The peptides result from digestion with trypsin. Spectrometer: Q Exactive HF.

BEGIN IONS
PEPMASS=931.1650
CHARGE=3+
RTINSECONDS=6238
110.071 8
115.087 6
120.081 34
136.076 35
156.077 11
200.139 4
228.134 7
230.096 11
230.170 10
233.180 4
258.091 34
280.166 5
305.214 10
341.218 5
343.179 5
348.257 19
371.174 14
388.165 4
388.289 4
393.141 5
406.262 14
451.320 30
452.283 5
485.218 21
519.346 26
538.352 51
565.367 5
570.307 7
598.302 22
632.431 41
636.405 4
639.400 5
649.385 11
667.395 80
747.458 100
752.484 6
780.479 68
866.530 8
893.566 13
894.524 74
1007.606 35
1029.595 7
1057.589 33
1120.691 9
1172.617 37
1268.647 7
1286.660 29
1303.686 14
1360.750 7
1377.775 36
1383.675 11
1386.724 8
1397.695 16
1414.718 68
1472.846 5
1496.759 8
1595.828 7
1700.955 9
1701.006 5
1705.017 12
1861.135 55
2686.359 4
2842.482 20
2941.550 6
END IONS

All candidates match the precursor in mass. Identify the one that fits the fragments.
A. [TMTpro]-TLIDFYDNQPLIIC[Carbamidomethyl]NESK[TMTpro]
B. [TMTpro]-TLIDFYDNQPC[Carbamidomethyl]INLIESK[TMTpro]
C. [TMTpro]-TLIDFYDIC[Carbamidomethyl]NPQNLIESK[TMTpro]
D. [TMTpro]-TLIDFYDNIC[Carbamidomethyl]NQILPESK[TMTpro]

Option: B; peptide: [TMTpro]-TLIDFYDNQPC[Carbamidomethyl]INLIESK[TMTpro]. Matched b and y ions stand at 13 for A, 17 for B, 13 for C and 11 for D.

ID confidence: 99%
Annotated peaks: y1 at 451.320; y2 at 538.352; y3 at 667.395; y4 at 780.479; y5 at 893.566; y6 at 1007.606; y7 at 1120.691; y9 at 1377.775; b1 at 406.262; b2 at 519.346; b3 at 632.431; b4 at 747.458; b5 at 894.524; b6 at 1057.589; b7 at 1172.617; b8 at 1286.660; b9 at 1414.718; y3-H2O at 649.385; y9-NH3 at 1360.750; b8-H2O at 1268.647; b9-NH3 at 1397.695; a5 at 866.530; a6 at 1029.595; a9 at 1386.724; int. IN-CO at 200.139; int. IN at 228.134; int. PC[Carbamidomethyl]-CO at 230.096; int. PC[Carbamidomethyl] at 258.091; int. INL at 341.218; int. PC[Carbamidomethyl]I at 371.174; int. C[Carbamidomethyl]IN at 388.165; int. YDN at 393.141; int. PC[Carbamidomethyl]IN at 485.218; int. PC[Carbamidomethyl]INL at 598.302; F immonium at 120.081; Y immonium at 136.076; whole tag at 305.214